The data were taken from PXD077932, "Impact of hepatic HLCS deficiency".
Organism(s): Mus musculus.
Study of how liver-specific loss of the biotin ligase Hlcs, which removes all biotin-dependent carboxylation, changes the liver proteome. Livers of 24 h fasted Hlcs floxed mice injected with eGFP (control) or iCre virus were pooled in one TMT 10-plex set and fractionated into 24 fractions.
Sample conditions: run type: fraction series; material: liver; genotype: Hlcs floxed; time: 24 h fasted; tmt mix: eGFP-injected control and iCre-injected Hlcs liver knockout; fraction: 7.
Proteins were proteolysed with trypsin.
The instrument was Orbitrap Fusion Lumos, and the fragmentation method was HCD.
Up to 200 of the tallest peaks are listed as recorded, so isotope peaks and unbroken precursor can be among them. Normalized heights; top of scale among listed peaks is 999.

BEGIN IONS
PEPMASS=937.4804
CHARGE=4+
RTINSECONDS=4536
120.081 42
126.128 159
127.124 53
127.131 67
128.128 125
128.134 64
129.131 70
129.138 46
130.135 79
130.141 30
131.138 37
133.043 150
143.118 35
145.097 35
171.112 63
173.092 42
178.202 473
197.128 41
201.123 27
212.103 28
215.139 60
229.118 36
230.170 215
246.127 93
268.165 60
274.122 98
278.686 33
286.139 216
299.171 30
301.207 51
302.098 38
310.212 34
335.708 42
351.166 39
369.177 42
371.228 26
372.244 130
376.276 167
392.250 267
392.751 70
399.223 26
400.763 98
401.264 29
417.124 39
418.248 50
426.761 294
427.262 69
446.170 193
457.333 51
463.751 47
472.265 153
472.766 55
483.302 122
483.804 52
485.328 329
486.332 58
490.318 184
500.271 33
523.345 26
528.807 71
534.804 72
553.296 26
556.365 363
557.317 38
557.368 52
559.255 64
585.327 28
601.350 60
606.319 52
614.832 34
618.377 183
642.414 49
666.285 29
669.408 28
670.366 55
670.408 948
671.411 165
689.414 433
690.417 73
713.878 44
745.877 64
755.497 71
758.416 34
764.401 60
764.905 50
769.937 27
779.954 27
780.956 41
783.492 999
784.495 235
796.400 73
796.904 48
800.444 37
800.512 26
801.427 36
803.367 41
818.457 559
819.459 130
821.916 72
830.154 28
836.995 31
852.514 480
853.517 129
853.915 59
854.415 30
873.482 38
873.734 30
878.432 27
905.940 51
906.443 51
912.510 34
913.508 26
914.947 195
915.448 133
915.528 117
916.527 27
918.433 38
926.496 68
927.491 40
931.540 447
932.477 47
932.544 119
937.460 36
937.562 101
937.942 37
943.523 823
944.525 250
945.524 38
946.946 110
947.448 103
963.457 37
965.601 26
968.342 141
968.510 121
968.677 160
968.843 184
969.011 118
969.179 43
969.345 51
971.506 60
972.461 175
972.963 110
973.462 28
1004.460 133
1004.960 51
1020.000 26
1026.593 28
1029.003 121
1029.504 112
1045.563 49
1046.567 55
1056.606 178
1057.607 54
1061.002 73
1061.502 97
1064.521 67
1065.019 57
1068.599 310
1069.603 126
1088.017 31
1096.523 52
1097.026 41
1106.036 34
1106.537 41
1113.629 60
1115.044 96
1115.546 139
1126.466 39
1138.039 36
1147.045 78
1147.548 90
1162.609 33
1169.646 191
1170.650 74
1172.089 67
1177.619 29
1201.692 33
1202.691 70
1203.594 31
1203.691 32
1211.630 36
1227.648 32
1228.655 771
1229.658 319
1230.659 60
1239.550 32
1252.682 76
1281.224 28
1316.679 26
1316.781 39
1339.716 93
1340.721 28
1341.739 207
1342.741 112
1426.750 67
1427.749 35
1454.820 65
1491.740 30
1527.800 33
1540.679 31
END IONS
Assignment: [TMT6plex]-AAIANLC[Carbamidomethyl]IGDLITAIDGEDTSSM[Oxidation]THLEAQNK[TMT6plex] (confidence 99%)
Modifications: a TMT 6/10/11-plex tag on the N-terminus, carbamidomethylation on C7, oxidation on M23 and a TMT 6/10/11-plex tag on K31 | Elemental formula: C152[13C]8H266N40[15N]2O56S2 | Calculated mass: 3745.8908 Da | Precursor error: +0.4 ppm | Intensity explained: 73% | Protein: PDZ and LIM domain protein 1 (Pdlim1, O70400) | Location: 39-69 | Observed mass: 3745.892 Da | Residues the ladder does not order: none
Matched peaks: {"376.276": "y(1)", "490.318": "y(2)", "618.377": "y(3)", "689.414": "y(4)", "818.457": "y(5)", "931.540": "y(6)", "1068.599": "y(7)", "534.804": "y(7)²⁺", "1169.646": "y(8)", "585.327": "y(8)²⁺", "1316.679": "y(9)", "745.877": "y(11)²⁺", "796.400": "y(12)²⁺", "853.915": "y(13)²⁺", "918.433": "y(14)²⁺", "946.946": "y(15)²⁺", "1004.460": "y(16)²⁺", "1061.002": "y(17)²⁺", "1096.523": "y(18)²⁺", "1147.045": "y(19)²⁺", "1203.594": "y(20)²⁺", "1064.521": "y(27)³⁺", "301.207": "b(1)", "372.244": "b(2)", "485.328": "b(3)", "556.365": "b(4)", "670.408": "b(5)", "783.492": "b(6)", "943.523": "b(7)", "1056.606": "b(8)", "1113.629": "b(9)", "1228.655": "b(10)", "1341.739": "b(11)", "1454.820": "b(12)", "601.350": "y(3)-NH3", "800.444": "y(5)-H2O", "801.427": "y(5)-NH3", "1252.682": "y(9)-CH4SO", "1339.716": "y(10)-CH4SO", "1426.750": "y(11)-CH4SO", "713.878": "y(11)-CH4SO²⁺", "1527.800": "y(12)-CH4SO", "764.401": "y(12)-CH4SO²⁺", "821.916": "y(13)-CH4SO²⁺", "914.947": "y(15)-CH4SO²⁺", "972.461": "y(16)-CH4SO²⁺", "1029.003": "y(17)-CH4SO²⁺", "1115.044": "y(19)-CH4SO²⁺", "1138.039": "y(19)-H2O²⁺", "926.496": "b(7)-NH3", "1211.630": "b(10)-NH3", "457.333": "a(3)", "642.414": "a(5)", "755.497": "a(6)", "915.528": "a(7)", "143.118": "int IG-CO", "145.097": "int TA-CO", "171.112": "int IG", "173.092": "int TA", "197.128": "int IT-H2O", "201.123": "int DL-CO", "215.139": "int IT", "229.118": "int DL", "246.127": "int LC[Carbamidomethyl]-CO", "274.122": "int LC[Carbamidomethyl]", "286.139": "int IGD", "299.171": "int IAN", "302.098": "int DGE", "399.223": "int IGDL", "417.124": "int DGED", "446.170": "int C[Carbamidomethyl]IGD", "133.043": "imm C(cam)", "230.170": "intact tag", "126.128": "reporter", "127.124": "reporter", "127.131": "reporter", "128.128": "reporter", "128.134": "reporter", "129.131": "reporter", "129.138": "reporter", "130.135": "reporter", "130.141": "reporter", "131.138": "reporter", "486.332": "b(3) 13C", "557.368": "b(4) 13C", "671.411": "b(5) 13C", "690.417": "y(4) 13C", "764.905": "y(12)-CH4SO²⁺ 13C", "784.495": "b(6) 13C", "796.904": "y(12)²⁺ 13C", "819.459": "y(5) 13C", "854.415": "y(13)²⁺ 13C", "915.448": "y(15)-CH4SO²⁺ 13C", "916.527": "a(7) 13C", "927.491": "b(7)-NH3 13C", "932.544": "y(6) 13C", "944.525": "b(7) 13C", "945.524": "b(7) 13C2", "947.448": "y(15)²⁺ 13C", "972.963": "y(16)-CH4SO²⁺ 13C", "973.462": "y(16)-CH4SO²⁺ 13C2", "1004.960": "y(16)²⁺ 13C", "1029.504": "y(17)-CH4SO²⁺ 13C", "1057.607": "b(8) 13C", "1061.502": "y(17)²⁺ 13C", "1069.603": "y(7) 13C", "1097.026": "y(18)²⁺ 13C", "1115.546": "y(19)-CH4SO²⁺ 13C", "1147.548": "y(19)²⁺ 13C", "1170.650": "y(8) 13C", "1229.658": "b(10) 13C", "1230.659": "b(10) 13C2", "1340.721": "y(10)-CH4SO 13C", "1342.741": "b(11) 13C", "1427.749": "y(11)-CH4SO 13C"}